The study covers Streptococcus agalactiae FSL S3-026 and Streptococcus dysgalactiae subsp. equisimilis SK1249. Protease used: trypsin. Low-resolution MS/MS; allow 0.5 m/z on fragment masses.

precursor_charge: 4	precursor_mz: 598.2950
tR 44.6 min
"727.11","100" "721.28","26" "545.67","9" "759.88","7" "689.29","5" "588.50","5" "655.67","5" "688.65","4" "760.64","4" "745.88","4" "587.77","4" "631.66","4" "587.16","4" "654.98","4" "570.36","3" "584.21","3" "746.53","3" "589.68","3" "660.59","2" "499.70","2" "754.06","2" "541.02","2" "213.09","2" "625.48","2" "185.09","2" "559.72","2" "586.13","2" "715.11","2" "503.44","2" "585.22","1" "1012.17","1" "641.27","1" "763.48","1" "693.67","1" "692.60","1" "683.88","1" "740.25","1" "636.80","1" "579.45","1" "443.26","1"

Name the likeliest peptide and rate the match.
IVNTAEHELGHALGLGHNDQQH (0.99)

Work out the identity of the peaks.
727.11 y20+++, 759.88 y21+++, 588.50 y16+++, 745.88 b21+++, 499.70 y14+++